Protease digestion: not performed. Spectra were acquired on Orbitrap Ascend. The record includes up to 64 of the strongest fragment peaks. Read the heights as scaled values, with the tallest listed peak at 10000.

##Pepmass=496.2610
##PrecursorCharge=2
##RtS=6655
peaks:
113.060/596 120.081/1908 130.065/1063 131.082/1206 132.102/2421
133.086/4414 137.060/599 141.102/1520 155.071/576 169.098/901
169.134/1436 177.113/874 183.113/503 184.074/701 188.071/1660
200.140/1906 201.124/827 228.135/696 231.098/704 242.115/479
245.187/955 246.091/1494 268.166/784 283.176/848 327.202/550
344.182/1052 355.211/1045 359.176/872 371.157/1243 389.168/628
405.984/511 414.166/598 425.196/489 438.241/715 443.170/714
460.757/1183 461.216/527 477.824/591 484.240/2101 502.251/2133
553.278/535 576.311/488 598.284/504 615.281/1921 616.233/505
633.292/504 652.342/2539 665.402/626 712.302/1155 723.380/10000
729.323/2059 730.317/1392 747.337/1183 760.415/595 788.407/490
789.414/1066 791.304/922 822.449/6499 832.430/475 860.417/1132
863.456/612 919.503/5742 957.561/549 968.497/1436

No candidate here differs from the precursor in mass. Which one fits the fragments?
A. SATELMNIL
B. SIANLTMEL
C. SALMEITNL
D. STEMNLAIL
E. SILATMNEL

Answer: A

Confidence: 99%
Fragment assignments: 131.08 (a2) | 132.10 (y1) | 242.12 (b3-H2O) | 245.19 (y2) | 344.18 (int. TEL) | 359.18 (int. LMN) | 371.16 (b4-H2O) | 389.17 (b4) | 484.24 (b5-H2O) | 502.25 (b5) | 615.28 (b6-H2O) | 633.29 (b6) | 729.32 (b7-H2O) | 730.32 (b7-NH3) | 747.34 (b7) | 832.43 (a8) | 860.42 (b8)